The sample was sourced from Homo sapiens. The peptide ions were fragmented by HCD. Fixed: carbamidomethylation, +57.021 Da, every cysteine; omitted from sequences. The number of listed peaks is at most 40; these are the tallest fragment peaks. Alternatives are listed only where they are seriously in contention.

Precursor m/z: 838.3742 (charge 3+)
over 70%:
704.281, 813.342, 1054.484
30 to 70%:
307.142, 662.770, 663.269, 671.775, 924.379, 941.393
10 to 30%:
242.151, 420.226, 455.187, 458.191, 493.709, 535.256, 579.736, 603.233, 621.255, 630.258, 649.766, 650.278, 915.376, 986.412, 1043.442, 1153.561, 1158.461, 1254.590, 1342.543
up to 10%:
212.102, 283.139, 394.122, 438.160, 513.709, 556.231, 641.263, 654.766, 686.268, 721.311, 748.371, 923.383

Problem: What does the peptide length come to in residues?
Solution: 22 residues.

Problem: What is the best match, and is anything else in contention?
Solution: CAAHYTPNAGDTTVLQYDDICK (0.99)

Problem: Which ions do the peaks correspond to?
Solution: internal PN (212.102); internal LQ (242.151); internal PNA (283.139); y2 (307.142); internal YDD (394.122); y3 (420.226); internal PNAGD (455.187); b8++ (458.191); b9++ (493.709); b10-NH3++ (513.709); y4 (535.256); internal PNAGDT (556.231); b11++ (579.736); b5 (603.233); b12-H2O++ (621.255); b12++ (630.258); y5 (650.278); b13-H2O++ (671.775); b6-H2O (686.268); b6 (704.281); b14-H2O++ (721.311); y6 (813.342); b8 (915.376); y7-H2O (923.383); y7-NH3 (924.379); y7 (941.393); b9 (986.412); b10 (1043.442); y8 (1054.484); y9 (1153.561); b11 (1158.461); y10 (1254.590); b13-H2O (1342.543)

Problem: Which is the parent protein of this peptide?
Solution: Methionine aminopeptidase 2 (METAP2, P50579), residues 228 to 249.